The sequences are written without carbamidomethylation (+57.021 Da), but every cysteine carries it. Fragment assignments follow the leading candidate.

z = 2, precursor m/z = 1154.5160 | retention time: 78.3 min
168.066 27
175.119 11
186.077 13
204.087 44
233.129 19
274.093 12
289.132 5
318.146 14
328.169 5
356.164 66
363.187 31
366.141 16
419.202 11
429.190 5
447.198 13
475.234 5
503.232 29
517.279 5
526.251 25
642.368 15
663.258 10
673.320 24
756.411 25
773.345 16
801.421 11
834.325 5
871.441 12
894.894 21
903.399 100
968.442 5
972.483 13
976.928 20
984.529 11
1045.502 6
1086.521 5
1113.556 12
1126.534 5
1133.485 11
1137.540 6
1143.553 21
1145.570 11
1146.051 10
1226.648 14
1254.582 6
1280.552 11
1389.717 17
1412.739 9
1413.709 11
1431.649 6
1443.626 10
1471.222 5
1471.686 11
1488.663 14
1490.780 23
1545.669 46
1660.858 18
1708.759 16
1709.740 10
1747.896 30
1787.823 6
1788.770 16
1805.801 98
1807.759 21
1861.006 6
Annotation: no ion series assigned
Candidate: not identified

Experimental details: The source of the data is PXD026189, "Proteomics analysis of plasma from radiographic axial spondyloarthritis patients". Species of origin: Homo sapiens. Experimental condition: material: depleted plasma; treatment: adalimumab; clinical group: axial spondyloarthritis, responder. The proteins were cleaved with trypsin. What were the spectra measured on? Q Exactive HF.